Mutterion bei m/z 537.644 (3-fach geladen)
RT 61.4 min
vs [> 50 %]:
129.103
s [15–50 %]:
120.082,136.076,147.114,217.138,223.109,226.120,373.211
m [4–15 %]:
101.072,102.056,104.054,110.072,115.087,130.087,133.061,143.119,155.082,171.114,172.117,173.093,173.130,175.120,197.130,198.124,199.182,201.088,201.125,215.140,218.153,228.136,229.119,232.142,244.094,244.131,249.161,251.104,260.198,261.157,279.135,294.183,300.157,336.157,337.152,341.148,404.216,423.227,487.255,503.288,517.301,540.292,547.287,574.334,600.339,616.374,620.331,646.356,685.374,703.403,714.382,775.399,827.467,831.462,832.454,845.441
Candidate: LKPQDLGIDKIENK
ID confidence: 90%
Could also be: none in contention
Share of listed intensity explained: 25% | Bonds covered: 4 of 13 | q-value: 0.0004 | Source protein: Probable electron transfer flavoprotein subunit beta (CAALFM_CR09510CA, A0A1D8PTZ6) | Residues: 219-232 | Taxon: Candida albicans | Residues the ladder does not order: L1-K2, P3-K10, I11-E12
Peaks accounted for:
y1 +K: 147.114
y2 +N: 261.157
y4 +IE: 503.288
y12^2: 685.374
y1-18: 129.103
y1-17: 130.087
y2-17: 244.131
Imm-Q: 101.072
Imm-E: 102.056

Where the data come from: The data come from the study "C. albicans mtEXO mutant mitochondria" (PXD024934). Species of origin: Candida albicans. The sample: material: isolated mitochondria; extract: FASP trypsin digest. The proteins had been digested by trypsin. Spectra were recorded on LTQ Orbitrap Elite using HCD fragmentation.